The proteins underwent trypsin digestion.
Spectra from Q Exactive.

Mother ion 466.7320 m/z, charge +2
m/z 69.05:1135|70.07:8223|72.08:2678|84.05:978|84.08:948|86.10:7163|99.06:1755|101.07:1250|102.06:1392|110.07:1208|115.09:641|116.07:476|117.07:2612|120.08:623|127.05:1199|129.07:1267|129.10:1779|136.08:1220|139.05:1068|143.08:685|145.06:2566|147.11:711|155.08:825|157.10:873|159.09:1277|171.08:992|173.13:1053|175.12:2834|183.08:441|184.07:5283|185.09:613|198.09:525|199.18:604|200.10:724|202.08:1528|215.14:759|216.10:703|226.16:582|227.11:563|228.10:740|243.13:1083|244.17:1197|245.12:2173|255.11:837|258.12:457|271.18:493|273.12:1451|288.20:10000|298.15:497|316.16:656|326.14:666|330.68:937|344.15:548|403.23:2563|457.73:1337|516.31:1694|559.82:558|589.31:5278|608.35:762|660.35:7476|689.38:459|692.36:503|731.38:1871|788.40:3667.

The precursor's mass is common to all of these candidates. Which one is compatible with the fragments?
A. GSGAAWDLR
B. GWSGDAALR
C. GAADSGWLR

Choice A (GSGAAWDLR). Matched b and y ions: 12 for A, 2 for B and 4 for C.

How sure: near certain
Peak labels: 86.10 is immonium L/I, 101.07 is internal GA-CO, 115.09 is internal AA-CO, 117.07 is a_2, 127.05 is b_2-H2O, 129.07 is internal GA, 143.08 is internal AA, 145.06 is b_2, 159.09 is immonium W, 175.12 is y_1, 184.07 is b_3-H2O, 198.09 is internal SGA-H2O, 200.10 is internal GAA, 202.08 is b_3, 216.10 is internal SGA, 245.12 is a_4, 255.11 is b_4-H2O, 258.12 is internal AW, 271.18 is y_2-NH3, 273.12 is b_4, 288.20 is y_2, 316.16 is a_5, 326.14 is b_5-H2O, 330.68 is y_5^2, 344.15 is b_5, 403.23 is y_3, 457.73 is prec-H2O^2, 589.31 is y_4, 660.35 is y_5, 731.38 is y_6, 788.40 is y_7